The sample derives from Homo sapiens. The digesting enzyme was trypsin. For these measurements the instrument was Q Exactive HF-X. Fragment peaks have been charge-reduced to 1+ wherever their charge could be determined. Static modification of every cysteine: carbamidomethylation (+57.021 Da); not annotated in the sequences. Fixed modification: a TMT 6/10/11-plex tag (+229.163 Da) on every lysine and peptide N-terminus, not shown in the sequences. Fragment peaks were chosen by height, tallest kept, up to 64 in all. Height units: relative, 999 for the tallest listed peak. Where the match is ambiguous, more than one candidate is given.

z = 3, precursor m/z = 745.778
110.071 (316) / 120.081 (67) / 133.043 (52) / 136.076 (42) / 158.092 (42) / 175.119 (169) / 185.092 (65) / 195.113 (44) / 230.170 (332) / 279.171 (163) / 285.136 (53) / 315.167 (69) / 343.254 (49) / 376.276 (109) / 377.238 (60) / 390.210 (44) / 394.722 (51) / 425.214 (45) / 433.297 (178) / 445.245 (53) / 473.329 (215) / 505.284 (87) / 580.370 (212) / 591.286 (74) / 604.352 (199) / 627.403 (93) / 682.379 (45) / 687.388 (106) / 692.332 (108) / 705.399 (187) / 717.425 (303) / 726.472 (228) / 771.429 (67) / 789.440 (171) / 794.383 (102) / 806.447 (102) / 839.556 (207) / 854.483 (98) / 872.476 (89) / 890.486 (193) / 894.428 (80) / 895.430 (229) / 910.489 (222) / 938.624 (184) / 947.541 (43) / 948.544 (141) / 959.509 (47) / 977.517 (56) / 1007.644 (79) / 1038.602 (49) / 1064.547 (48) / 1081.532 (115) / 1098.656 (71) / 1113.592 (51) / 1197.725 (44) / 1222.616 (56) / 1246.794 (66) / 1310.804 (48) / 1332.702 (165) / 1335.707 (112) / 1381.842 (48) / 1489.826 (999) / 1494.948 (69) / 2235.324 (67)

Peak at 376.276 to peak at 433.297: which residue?
The gap amounts to 57.021; the matching residue is glycine (G) at residue mass 57.021.

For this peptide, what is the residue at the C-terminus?
The residue is lysine (K).

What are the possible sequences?
LLGNVLVCVLAHHFGK 99%

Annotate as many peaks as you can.
376.276 [y1], 433.297 [y2], 580.370 [y3], 717.425 [y4], 854.483 [y5], 1038.602 [y7], 343.254 [b1], 627.403 [b4], 726.472 [b5], 839.556 [b6], 938.624 [b7], 1098.656 [b8], 1197.725 [b9], 1310.804 [b10], 1381.842 [b11], 2235.324 [prec], 110.071 [immonium H], 120.081 [immonium F], 133.043 [immonium C(cam)], 230.170 [whole tag]

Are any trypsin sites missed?
No.